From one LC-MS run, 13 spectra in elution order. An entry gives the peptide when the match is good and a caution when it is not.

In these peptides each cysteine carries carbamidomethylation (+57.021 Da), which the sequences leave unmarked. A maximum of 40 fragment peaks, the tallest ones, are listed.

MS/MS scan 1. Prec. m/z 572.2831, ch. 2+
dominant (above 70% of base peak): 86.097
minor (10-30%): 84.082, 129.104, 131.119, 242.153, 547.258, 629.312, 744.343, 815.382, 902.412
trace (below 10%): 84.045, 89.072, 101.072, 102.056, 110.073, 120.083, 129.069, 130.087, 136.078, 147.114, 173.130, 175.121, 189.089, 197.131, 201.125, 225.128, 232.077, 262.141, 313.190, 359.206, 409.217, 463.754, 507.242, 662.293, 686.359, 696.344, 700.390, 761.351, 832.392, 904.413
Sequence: GALSADGYYAR, confident, 99%
PTMs: none; Chemical formula: C50H74N14O17; Error: +14.0 ppm; Backbone bonds with an ion: 7 of 10; Neutral mass: 1142.552 Da; Stretches of unproven order: G1-A2, G7-Y8, Y9-A10
Matched peaks: L/I immonium = 86.097, a2 = 101.072, b2 = 129.069, Y immonium = 136.078, internal-LS-CO = 173.130, y1 = 175.121, internal-LS = 201.125, b3 = 242.153, y3 = 409.217, y5 = 629.312, y6 = 744.343, y7 = 815.382, y8 = 902.412

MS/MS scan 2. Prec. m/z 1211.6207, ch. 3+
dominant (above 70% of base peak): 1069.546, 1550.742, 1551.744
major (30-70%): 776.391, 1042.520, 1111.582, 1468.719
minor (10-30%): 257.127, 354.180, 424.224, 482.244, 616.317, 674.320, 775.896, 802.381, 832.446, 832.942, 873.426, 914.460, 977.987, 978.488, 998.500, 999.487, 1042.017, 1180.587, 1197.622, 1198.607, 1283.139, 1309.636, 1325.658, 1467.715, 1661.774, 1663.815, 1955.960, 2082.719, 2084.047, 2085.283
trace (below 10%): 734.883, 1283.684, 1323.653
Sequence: LEQQQPHHIPTSAPVYQQPQQQPVAQSYGGYK, fairly confident, 90%
PTMs: none; Chemical formula: C162H242N46O50; Error: +16.4 ppm; Backbone bonds with an ion: 13 of 31; Neutral mass: 3631.840 Da; Stretches of unproven order: L1-H8, P10-A13, P14-V15, Y16-Q17, P19-Q20, P23-V24, S27-Y28, G29-K32
Matched peaks: internal-QQ = 257.127, internal-QQP = 354.180, y4 = 424.224, internal-QQQP = 482.244, internal-PVYQQ = 616.317, y6 = 674.320, y14++ = 775.896, y14++ iso1 = 776.391, y7 = 802.381, b15++ = 832.446, b15++ iso1 = 832.942, y8 = 873.426, b17++ = 977.987, b17++ iso1 = 978.488, b8 = 998.500, b18++ = 1042.017, b18++ iso1 = 1042.520, y10 = 1069.546, b9 = 1111.582, y11-NH3 = 1180.587, y11 = 1197.622, y24-NH3++ = 1309.636, y12 = 1325.658, b13 = 1467.715, b13 iso1 = 1468.719, y14 = 1550.742, y14 iso1 = 1551.744, y15-NH3 = 1661.774

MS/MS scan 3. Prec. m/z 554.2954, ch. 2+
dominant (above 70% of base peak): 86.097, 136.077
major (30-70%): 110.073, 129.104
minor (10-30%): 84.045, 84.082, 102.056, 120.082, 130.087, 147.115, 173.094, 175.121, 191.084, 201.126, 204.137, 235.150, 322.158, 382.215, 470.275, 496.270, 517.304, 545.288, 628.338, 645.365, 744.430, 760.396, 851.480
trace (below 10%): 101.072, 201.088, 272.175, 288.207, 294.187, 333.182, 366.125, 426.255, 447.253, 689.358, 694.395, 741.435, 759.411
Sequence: EAYVQALEGK, confident, 99%
PTMs: none; Chemical formula: C49H78N12O17; Error: +13.9 ppm; Backbone bonds with an ion: 7 of 9; Neutral mass: 1106.576 Da; Stretches of unproven order: E1-A2, A6-L7
Matched peaks: E-H2O immonium = 84.045, K-NH3 immonium = 84.082, L/I immonium = 86.097, Q immonium = 101.072, a1 = 102.056, y1-H2O = 129.104, y1-NH3 = 130.087, Y immonium = 136.077, y1 = 147.115, a2 = 173.094, b2 = 201.088, y2 = 204.137, y3 = 333.182, y5 = 517.304, precursor-H2O++ = 545.288, y6-NH3 = 628.338, y6 = 645.365, y7 = 744.430

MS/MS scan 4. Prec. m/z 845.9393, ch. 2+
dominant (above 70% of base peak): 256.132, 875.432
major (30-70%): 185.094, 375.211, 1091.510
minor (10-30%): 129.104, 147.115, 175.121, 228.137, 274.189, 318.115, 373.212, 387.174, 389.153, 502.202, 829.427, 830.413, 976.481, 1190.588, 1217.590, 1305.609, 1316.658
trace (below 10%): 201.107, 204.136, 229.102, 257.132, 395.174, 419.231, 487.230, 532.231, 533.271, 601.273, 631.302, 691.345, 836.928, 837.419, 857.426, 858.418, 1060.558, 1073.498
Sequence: EQHHVVQDMLVPMK, confident, 99%
PTMs: none; Chemical formula: C73H119N21O21S2; Error: +18.3 ppm; Backbone bonds with an ion: 8 of 13; Neutral mass: 1689.864 Da; Stretches of unproven order: E1-H3, V6-Q7, M9-L10, P12-M13
Matched peaks: y1-H2O = 129.104, y1 = 147.115, y3 = 375.211, b3 = 395.174, b8++ = 487.230, b4 = 532.231, b5 = 631.302, precursor-H2O++ = 836.928, precursor-NH3++ = 837.419, b7 = 858.418, y9 = 1060.558, b10 = 1217.590, b11 = 1316.658

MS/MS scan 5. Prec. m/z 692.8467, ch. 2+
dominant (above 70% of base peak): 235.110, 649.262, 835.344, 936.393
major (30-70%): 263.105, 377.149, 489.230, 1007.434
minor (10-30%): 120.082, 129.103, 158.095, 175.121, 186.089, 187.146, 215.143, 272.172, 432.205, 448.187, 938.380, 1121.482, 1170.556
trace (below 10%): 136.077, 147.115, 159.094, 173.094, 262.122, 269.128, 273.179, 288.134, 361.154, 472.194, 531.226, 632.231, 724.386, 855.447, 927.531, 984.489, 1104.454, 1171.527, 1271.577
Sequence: ITGEEMSDIYVK, fairly confident, 90%
PTMs: none; Chemical formula: C60H97N13O22S; Error: +14.2 ppm; Backbone bonds with an ion: 4 of 11; Neutral mass: 1383.679 Da; Stretches of unproven order: I1-T2, G3-E4, M6-V11
Matched peaks: Y immonium = 136.077, y1 = 147.115, a2 = 187.146, b2 = 215.143, y7 = 855.447, y8 = 984.489, y10 = 1170.556

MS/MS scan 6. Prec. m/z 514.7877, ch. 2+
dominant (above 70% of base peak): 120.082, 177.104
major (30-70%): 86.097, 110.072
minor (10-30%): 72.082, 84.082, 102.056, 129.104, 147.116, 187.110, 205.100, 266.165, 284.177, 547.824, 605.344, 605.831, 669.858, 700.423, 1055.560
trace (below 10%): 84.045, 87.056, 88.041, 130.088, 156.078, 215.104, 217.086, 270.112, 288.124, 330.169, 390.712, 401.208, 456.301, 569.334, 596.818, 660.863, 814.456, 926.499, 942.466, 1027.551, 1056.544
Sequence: DVNPFLAPR, doubtful, 35%
Neutral mass: 1027.561 Da
Matched peaks: V immonium = 72.082, L/I immonium = 86.097, N immonium = 87.056, a1 = 88.041, F immonium = 120.082, a2 = 187.110, b2 = 215.104, y4 = 456.301, y6 = 700.423, y7 = 814.456

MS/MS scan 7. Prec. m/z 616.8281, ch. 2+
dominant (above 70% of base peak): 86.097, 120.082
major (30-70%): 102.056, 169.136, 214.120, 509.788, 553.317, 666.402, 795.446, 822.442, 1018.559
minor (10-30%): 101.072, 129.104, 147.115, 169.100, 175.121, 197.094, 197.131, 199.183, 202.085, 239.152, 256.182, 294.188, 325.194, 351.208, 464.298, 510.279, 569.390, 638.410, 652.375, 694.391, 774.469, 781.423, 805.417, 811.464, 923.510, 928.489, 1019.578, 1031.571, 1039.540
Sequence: no confident match
Neutral mass: 1231.642 Da

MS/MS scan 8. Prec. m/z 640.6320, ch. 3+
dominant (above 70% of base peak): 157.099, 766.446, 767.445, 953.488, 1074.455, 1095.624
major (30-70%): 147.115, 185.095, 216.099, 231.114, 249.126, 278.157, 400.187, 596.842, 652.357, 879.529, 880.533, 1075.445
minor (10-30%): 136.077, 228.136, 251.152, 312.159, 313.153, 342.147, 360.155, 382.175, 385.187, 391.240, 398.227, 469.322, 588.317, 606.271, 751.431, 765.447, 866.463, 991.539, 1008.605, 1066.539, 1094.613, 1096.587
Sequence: EFTAFLHPEEYDYMK, doubtful, 35%
Neutral mass: 1918.874 Da
Matched peaks: Y immonium = 136.077, y1 = 147.115, a2 = 249.126, y2 = 278.157, y5++ = 360.155, y8 = 1074.455

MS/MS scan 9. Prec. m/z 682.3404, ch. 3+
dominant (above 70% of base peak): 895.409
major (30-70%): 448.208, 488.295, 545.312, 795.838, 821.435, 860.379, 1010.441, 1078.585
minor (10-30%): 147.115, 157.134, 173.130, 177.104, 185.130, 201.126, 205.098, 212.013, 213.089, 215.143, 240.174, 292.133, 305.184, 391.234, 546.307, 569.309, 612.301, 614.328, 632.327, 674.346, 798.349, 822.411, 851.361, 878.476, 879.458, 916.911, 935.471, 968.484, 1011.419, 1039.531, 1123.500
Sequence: FGIAAK[+43.0058]YQIDPDACFSAK, tentative, 40%
Neutral mass: 2043.999 Da
Matched peaks: y1 = 147.115, a2 = 177.104, y2-NH3 = 201.126, b2 = 205.098, y3 = 305.184, y8++ = 448.208, b6-NH3 = 614.328, y7 = 798.349, y8 = 895.409, y9 = 1010.441, y10 = 1123.500

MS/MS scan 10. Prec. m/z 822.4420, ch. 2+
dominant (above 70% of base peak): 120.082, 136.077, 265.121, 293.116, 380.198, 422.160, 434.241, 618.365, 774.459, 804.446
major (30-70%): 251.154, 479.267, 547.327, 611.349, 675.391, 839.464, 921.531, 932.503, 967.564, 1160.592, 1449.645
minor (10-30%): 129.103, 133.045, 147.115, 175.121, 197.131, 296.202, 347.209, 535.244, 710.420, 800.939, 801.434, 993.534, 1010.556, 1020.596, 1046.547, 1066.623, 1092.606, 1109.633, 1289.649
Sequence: YEEIVK[+43.0058]EVSTYIK, fairly confident, 90%
PTMs: carbamylation on K6; Chemical formula: C75H118N16O25; Error: +14.6 ppm; Backbone bonds with an ion: 8 of 12; Neutral mass: 1642.869 Da; Stretches of unproven order: Y1-E2, S9-I12
Matched peaks: y1-H2O = 129.103, Y immonium = 136.077, y1 = 147.115, a2 = 265.121, b2 = 293.116, b3 = 422.160, b4 = 535.244, y5 = 611.349, y6 = 710.420, y7 = 839.464, y8-NH3 = 993.534, y8 = 1010.556, y9-NH3 = 1092.606, y9 = 1109.633

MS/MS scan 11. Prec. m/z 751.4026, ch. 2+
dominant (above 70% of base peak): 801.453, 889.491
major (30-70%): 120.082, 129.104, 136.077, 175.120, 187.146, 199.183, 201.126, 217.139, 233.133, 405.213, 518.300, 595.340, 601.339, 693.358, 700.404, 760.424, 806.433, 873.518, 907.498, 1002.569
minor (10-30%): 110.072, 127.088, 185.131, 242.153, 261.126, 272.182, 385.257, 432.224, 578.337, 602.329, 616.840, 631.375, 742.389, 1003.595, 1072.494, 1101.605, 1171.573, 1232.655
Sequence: VGDEDLLEIIGNSK, fairly confident, 90%
PTMs: none; Chemical formula: C64H108N16O25; Error: +15.6 ppm; Backbone bonds with an ion: 6 of 13; Neutral mass: 1500.791 Da; Stretches of unproven order: V1-E4, D5-L6, G11-K14
Matched peaks: a2 = 129.104, y4 = 405.213, y5 = 518.300, y6 = 631.375, y13-NH3++ = 693.358, precursor-H2O++ = 742.389, y7 = 760.424, y8 = 873.518, y10 = 1101.605

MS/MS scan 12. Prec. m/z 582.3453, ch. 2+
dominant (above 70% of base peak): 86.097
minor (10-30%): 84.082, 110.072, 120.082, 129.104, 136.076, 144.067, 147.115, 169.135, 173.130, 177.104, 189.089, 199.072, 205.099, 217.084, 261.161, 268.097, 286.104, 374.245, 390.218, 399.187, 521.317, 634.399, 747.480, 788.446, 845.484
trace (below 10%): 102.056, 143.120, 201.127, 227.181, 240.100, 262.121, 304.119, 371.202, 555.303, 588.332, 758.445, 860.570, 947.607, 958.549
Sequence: DTSIILFLNK, confident, 99%
PTMs: none; Chemical formula: C54H90N12O16; Error: +14.0 ppm; Backbone bonds with an ion: 8 of 9; Neutral mass: 1162.676 Da; Stretches of unproven order: D1-T2
Matched peaks: K-NH3 immonium = 84.082, L/I immonium = 86.097, F immonium = 120.082, y1-H2O = 129.104, y1 = 147.115, internal-SI-CO = 173.130, a2 = 189.089, b2-H2O = 199.072, internal-SI = 201.127, b2 = 217.084, internal-II = 227.181, y2 = 261.161, b3-H2O = 286.104, b3 = 304.119, y3 = 374.245, b4-H2O = 399.187, y4 = 521.317, y5 = 634.399, y6 = 747.480, y7 = 860.570, y8 = 947.607

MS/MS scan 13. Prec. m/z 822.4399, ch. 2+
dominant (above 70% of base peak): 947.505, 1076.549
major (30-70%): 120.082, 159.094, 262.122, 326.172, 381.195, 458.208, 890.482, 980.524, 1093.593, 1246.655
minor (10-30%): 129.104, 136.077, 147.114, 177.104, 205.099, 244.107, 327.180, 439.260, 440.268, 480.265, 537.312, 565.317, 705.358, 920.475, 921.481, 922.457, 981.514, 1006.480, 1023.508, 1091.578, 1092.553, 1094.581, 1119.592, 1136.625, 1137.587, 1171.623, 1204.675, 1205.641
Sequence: unassigned
Neutral mass: 1642.865 Da

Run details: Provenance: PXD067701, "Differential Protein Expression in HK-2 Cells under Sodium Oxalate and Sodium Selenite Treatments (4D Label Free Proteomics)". The sample comes from Homo sapiens. The sample: strain: HK-2; material: cells. enzyme=trypsin. Measured on Q Exactive (HCD).